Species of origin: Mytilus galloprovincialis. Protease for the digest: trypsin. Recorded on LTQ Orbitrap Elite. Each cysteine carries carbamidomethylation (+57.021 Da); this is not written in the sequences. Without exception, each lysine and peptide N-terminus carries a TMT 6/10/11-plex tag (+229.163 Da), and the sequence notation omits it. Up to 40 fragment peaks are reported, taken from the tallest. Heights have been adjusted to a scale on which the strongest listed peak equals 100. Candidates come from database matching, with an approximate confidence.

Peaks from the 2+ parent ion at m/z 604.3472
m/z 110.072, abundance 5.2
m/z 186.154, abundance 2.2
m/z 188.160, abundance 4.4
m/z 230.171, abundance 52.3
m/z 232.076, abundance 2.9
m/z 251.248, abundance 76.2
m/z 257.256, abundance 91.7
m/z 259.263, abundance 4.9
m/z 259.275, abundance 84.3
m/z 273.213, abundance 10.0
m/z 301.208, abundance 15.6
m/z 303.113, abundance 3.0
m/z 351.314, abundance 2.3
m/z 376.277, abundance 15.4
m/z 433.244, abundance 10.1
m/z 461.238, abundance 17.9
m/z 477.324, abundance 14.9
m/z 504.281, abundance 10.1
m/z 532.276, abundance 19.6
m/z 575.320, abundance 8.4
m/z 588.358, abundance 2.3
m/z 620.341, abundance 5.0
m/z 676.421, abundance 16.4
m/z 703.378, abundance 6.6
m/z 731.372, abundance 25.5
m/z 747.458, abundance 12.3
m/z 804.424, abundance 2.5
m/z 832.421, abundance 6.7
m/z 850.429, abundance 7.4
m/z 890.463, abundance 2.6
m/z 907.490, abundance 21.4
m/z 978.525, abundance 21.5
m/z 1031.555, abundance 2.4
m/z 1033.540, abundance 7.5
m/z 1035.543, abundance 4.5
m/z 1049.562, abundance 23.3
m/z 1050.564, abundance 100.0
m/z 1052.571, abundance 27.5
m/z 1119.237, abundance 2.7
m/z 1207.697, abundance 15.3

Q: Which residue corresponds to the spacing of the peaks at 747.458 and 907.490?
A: It works out to 160.032, which fits cysteine (C) with carbamidomethylation (residue mass 160.031).

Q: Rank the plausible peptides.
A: ACAAQTK
Match probability: 0.99

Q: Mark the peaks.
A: 230.171 -> tag ion | 273.213 -> a1 | 301.208 -> b1 | 303.113 -> internal CAA | 376.277 -> y1 | 433.244 -> a2 | 461.238 -> b2 | 477.324 -> y2 | 504.281 -> a3 | 532.276 -> b3 | 588.358 -> y3-NH3 | 676.421 -> y4 | 703.378 -> a5 | 731.372 -> b5 | 747.458 -> y5 | 804.424 -> a6 | 832.421 -> b6 | 890.463 -> y6-NH3 | 907.490 -> y6 | 1207.697 -> precursor

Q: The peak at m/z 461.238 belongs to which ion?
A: Peak at m/z 461.238, assigned b2: the first 2 residues (AC), charge 1+.

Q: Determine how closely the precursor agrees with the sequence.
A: Compared with the calculated m/z (604.3471), the error amounts to +0.2 ppm.

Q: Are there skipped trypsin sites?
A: Count: 0.

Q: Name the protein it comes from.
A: 26S proteasome regulatory subunit T5 (MGAL_10B045249, A0A8B6BI87), residues 228 to 234.